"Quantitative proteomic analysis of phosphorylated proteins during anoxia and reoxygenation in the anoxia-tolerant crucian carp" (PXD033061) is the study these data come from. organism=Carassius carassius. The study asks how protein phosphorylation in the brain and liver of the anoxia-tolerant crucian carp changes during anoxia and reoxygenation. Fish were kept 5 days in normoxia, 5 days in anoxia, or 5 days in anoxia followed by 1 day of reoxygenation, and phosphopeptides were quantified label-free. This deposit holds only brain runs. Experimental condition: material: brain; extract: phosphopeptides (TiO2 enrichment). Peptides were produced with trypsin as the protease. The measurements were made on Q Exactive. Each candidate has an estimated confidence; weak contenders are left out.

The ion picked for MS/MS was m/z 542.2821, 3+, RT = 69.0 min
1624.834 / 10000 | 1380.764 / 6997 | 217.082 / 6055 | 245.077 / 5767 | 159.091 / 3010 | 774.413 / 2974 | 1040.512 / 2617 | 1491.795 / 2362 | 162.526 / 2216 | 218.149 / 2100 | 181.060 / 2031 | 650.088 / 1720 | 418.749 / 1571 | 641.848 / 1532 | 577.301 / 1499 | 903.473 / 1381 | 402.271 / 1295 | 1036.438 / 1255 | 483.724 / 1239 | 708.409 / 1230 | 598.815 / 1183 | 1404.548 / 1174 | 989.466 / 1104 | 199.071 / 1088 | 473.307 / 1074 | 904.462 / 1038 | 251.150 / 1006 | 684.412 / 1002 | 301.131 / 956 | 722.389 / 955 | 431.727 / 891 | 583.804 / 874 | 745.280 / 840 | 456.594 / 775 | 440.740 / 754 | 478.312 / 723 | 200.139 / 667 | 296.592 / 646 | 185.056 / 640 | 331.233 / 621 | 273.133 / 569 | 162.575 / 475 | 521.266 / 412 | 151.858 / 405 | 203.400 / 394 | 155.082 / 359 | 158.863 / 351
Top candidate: DEVKLHEDWAALAK
Confidence: confident
Modified residues: none
Molecular formula: C73H113N19O23
Calculated monoisotopic mass: 1623.8257 Da
Intensity explained: 64%
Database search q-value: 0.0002
Residues whose order the peaks leave open: D1-E2, V3-K4, A13-K14
Annotated peaks:
imm(W)	159.091
y2-H2O+	200.139
a2+	217.082
y2+	218.149
b2+	245.077
internal LH	251.150
y3+	331.233
y4+	402.271
y5+	473.307
internal VKLH	478.312
b8++	483.724
y10++	577.301
b6+	722.389
y7+	774.413
y9+	1040.512
y12+	1380.764
y13-H2O+	1491.795
parent+	1624.834